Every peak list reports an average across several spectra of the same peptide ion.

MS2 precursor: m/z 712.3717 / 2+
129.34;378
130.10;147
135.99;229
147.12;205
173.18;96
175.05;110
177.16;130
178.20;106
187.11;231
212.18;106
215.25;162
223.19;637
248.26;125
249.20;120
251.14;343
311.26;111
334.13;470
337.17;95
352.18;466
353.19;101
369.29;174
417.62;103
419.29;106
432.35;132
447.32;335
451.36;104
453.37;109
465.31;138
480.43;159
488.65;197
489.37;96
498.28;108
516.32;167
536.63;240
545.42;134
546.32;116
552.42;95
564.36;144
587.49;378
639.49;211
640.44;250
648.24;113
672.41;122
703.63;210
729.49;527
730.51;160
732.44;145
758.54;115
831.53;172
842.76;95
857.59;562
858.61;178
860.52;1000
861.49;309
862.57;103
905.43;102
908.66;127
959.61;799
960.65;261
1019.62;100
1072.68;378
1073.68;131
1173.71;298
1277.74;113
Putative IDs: {"SYTLVMGRPNSAK": "99%"}
PTMs: none; Explained intensity: 59%
Peaks accounted for:
129.34;378 ?
130.10;147 ?
135.99;229 ?
147.12;205 y1
173.18;96 ?
175.05;110 ?
177.16;130 ?
178.20;106 ?
187.11;231 ?
212.18;106 ?
215.25;162 ?
223.19;637 a2
248.26;125 ?
249.20;120 ?
251.14;343 b2
311.26;111 ?
334.13;470 b3-H2O
337.17;95 ?
352.18;466 b3
353.19;101 b3 isotope
369.29;174 ?
417.62;103 ?
419.29;106 y4
432.35;132 ?
447.32;335 b4-H2O
451.36;104 ?
453.37;109 ?
465.31;138 b4
480.43;159 y9++
488.65;197 ?
489.37;96 ?
498.28;108 ?
516.32;167 y5
536.63;240 ?
545.42;134 ?
546.32;116 ?
552.42;95 ?
564.36;144 b5
587.49;378 y11++
639.49;211 b12++
640.44;250 ?
648.24;113 ?
672.41;122 y6
703.63;210 p-H2O++
729.49;527 y7
730.51;160 y7 isotope
732.44;145 ?
758.54;115 ?
831.53;172 ?
842.76;95 ?
857.59;562 ?
858.61;178 ?
860.52;1000 y8
861.49;309 y8 isotope
862.57;103 ?
905.43;102 ?
908.66;127 b8
959.61;799 y9
960.65;261 y9 isotope
1019.62;100 ?
1072.68;378 y10
1073.68;131 y10 isotope
1173.71;298 y11
1277.74;113 b12

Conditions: The sample was sourced from Zea mays. Ions fragmented via HCD. Fragments were measured at unit resolution, so match them within 0.5 m/z.